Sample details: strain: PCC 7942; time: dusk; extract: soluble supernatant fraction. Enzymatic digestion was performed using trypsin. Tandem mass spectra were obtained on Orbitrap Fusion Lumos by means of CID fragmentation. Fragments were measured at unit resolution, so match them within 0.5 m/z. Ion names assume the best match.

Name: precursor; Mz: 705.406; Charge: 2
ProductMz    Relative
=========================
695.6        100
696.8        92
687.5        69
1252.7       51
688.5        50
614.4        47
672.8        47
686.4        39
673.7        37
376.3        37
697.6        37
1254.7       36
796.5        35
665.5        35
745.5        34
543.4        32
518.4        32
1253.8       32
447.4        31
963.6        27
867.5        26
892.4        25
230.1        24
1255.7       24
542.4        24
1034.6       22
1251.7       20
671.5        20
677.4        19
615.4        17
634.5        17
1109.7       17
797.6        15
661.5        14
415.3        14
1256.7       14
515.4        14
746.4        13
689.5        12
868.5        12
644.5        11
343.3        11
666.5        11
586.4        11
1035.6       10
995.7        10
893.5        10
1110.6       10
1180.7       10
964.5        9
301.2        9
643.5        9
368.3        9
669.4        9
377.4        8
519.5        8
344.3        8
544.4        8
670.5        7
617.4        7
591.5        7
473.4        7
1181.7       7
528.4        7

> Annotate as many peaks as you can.
y1 +K[+229.1629] 376.3 | y2 +A 447.4 | y3 +A 518.4 | y4 +F 665.5 | y5 +M 796.5 | y6 +A 867.5 | y7 +Q 995.7 | y8 +N 1109.7 | b1 +[+229.1629]-A 301.2 | b2 +N 415.3 | b3 +Q 543.4 | b4 +A 614.4 | b5 +M 745.5 | b6 +F 892.4 | b7 +A 963.6 | b8 +A 1034.6 | a3 515.4 | a4 586.4 | y1 isotope 377.4 | y3 isotope 519.5 | b3 isotope 544.4 | b4 isotope 615.4 | y4 isotope 666.5 | b5 isotope 746.4 | y5 isotope 797.6 | y6 isotope 868.5 | b6 isotope 893.5 | b7 isotope 964.5 | b8 isotope 1035.6 | y8 isotope 1110.6

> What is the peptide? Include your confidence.
[+229.1629]-ANQAMFAAK[+229.1629] 99%

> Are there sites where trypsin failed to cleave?
No site was missed.

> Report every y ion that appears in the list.
y1, y2, y3, y4, y5, y6, y7 and y8.